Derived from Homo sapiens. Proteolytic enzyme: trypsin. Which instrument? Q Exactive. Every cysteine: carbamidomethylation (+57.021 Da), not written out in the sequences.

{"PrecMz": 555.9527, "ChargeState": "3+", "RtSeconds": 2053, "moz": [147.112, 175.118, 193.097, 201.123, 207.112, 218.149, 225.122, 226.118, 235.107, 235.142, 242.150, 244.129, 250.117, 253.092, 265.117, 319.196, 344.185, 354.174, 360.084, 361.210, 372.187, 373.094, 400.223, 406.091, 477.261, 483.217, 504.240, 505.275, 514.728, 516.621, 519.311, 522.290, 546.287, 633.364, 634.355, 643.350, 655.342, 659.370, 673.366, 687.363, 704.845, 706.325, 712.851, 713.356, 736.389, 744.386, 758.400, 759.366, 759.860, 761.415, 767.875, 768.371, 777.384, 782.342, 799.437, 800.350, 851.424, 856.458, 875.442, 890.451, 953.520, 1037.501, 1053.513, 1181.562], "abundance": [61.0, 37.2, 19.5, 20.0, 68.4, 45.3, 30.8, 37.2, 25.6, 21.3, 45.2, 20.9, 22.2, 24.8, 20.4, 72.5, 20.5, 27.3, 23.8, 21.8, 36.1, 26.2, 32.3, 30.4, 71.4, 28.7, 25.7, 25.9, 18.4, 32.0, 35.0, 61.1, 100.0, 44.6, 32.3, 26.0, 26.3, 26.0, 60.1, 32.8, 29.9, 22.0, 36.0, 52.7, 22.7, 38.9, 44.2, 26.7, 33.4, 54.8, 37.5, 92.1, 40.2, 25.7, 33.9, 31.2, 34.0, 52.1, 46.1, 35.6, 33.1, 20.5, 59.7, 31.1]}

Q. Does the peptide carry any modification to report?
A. No modifications to list.

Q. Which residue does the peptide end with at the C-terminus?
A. That is lysine (K).

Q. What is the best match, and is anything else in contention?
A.
1. IQDKQYEQNSLTAK: 0.99

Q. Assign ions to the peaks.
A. 147.112 is y1; 201.123 is y2-NH3; 218.149 is y2; 225.122 is b2-NH3; 242.150 is b2; 319.196 is y3; 372.187 is int(QDK); 519.311 is y5; 633.364 is y6; 655.342 is y11(2+); 712.851 is y12(2+); 713.356 is y12(2+) M+1; 744.386 is y7-NH3; 759.366 is b6-NH3; 761.415 is y7; 767.875 is y13-H2O(2+); 768.371 is y13-NH3(2+); 890.451 is y8; 1053.513 is y9; 1181.562 is y10

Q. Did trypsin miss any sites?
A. After K4; 1 in total.

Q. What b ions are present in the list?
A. b2.